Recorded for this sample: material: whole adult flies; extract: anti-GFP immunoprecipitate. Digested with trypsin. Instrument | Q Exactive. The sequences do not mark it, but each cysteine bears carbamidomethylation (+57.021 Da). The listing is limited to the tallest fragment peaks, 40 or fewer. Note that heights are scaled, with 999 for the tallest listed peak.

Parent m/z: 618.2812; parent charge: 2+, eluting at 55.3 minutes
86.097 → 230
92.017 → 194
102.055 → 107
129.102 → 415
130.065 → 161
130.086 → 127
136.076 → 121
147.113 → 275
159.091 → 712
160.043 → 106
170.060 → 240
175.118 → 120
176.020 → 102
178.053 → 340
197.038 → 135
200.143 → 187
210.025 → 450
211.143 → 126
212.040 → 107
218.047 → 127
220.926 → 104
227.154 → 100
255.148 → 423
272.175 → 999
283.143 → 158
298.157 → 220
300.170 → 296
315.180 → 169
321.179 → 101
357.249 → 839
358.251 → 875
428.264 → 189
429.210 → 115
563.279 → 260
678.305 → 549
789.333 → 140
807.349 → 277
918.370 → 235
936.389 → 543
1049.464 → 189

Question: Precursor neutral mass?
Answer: Subtract 1.00728 from the m/z and multiply the result by 2: 1234.548 Da.

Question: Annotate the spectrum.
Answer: 147.113 = y1; 321.179 = y3; 563.279 = y7; 678.305 = y8; 807.349 = y9; 936.389 = y10; 1049.464 = y11; 300.170 = b2; 429.210 = b3; 129.102 = y1-H2O; 130.086 = y1-NH3; 789.333 = y9-H2O; 918.370 = y10-H2O; 272.175 = a2; 86.097 = imm L/I; 102.055 = imm E; 159.091 = imm W

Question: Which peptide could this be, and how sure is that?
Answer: WLEEN(deam)GGGASSK (0.99)